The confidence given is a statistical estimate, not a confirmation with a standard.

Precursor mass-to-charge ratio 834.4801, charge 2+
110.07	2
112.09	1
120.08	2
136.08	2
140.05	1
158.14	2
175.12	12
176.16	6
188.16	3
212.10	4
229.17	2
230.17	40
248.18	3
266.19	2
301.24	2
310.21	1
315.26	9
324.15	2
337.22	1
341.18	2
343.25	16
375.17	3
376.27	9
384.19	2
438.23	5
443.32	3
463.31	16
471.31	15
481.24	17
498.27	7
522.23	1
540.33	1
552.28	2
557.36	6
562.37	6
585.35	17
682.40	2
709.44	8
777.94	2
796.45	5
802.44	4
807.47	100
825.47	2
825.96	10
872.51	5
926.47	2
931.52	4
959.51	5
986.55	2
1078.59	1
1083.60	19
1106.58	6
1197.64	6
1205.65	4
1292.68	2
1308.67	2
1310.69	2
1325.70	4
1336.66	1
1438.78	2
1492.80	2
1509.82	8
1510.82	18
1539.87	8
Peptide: (+229.16)-LQNPNYFVSK(+229.16)
Reliability: confident, 99%
Precursor error: +0.5 ppm
Matched intensity: 51%
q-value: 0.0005
Residues whose order the peaks leave open: none
Peak assignments:
mz,ion
120.08,immonium F
136.08,immonium Y
230.17,intact tag
315.26,a1
343.25,b1
375.17,int. PNY
376.27,y1
443.32,a2
463.31,y2
471.31,b2
522.23,int. PNYF
557.36,a3
562.37,y3
585.35,b3
682.40,b4
709.44,y4
796.45,b5
825.47,prec-H2O++
825.96,prec-NH3++
872.51,y5
931.52,a6
959.51,b6
986.55,y6
1078.59,a7
1083.60,y7
1106.58,b7
1197.64,y8
1205.65,b8
1292.68,b9
1308.67,y9-NH3
1325.70,y9

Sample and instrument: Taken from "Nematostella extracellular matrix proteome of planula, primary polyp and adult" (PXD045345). The sample comes from Nematostella vectensis. Digestion was done with trypsin. Spectra were acquired on Q Exactive.